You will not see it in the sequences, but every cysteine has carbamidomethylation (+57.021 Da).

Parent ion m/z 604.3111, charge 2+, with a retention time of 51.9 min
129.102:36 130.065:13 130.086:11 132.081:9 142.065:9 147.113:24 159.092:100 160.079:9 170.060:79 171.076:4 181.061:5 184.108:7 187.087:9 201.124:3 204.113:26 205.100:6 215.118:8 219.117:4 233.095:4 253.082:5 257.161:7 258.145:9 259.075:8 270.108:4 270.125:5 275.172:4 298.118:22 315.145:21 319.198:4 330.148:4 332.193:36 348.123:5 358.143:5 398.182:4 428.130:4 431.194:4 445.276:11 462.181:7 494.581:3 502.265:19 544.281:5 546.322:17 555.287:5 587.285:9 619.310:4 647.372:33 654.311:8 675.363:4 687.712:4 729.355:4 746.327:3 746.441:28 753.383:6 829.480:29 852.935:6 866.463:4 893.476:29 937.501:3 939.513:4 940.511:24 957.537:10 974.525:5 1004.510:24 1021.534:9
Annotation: 147.11 [y1] | 275.17 [y2] | 332.19 [y3] | 445.28 [y4] | 546.32 [y5] | 647.37 [y6] | 746.44 [y7] | 893.48 [y8] | 1021.53 [y9] | 315.15 [b2] | 462.18 [b3] | 129.10 [y1-H2O] | 130.09 [y1-NH3] | 257.16 [y2-H2O] | 258.15 [y2-NH3] | 829.48 [y8-CH4SO] | 957.54 [y9-CH4SO] | 1004.51 [y9-NH3] | 502.27 [y9-H2O^2] | 298.12 [b2-NH3] | 398.18 [b3-CH4SO] | 201.12 [int. VT] | 159.09 [immonium W]
Possible peptides:
1. WQM[Oxidation]VTTIGQK (prob. 99%)
Mods: oxidation on M3
Elemental formula: C53H86N14O16S
Error: +0.8 ppm
Backbone bonds with an ion: 9 of 9
Organism: Trichoplusia ni
Observed mass: 1206.608 Da

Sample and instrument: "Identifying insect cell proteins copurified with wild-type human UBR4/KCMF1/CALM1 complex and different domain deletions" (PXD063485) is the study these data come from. Sample: Trichoplusia ni. Proteolytic enzyme: trypsin. The spectra come from Orbitrap Exploris 480, and fragmentation was by HCD.